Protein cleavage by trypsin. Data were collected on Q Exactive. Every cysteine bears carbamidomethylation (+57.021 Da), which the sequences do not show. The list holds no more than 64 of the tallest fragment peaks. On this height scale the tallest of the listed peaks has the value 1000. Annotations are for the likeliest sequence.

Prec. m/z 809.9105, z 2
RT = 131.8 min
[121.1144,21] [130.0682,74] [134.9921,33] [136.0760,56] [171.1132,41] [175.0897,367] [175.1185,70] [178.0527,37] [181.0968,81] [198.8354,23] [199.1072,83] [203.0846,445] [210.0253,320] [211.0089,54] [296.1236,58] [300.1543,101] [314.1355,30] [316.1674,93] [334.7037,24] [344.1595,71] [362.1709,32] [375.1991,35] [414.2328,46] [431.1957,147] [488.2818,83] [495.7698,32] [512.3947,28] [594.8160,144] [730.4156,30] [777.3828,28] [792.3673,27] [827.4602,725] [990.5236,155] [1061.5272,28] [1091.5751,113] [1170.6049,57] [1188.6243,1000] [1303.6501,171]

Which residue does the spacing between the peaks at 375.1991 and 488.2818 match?
Observed difference: 113.0827. Matching residue: leucine or isoleucine (L/I). Residue mass: 113.0841.

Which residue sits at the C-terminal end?
Arginine, written R.

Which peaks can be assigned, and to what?
ion	m/z
imm(Y)	136.0760
internal PT-CO	171.1132
a2	175.0897
y1	175.1185
internal PT-H2O	181.0968
internal PT	199.1072
b2	203.0846
internal DPT-H2O	296.1236
internal ALD	300.1543
internal DPT	314.1355
b3	316.1674
internal PTY-H2O	344.1595
internal PTY	362.1709
y3	375.1991
y7++	414.2328
b4	431.1957
y4	488.2818
y8++	495.7698
y10++	594.8160
y6	730.4156
y7	827.4602
y8	990.5236
y9	1091.5751
y10-H2O	1170.6049
y10	1188.6243
y11	1303.6501

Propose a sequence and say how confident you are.
MALDPTYPLELAER - 99%

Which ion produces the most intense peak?
Ion y10 is the peak at m/z 1188.6243: the last 10 residues (PTYPLELAER), charge 1+.

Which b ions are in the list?
b2, b3 and b4.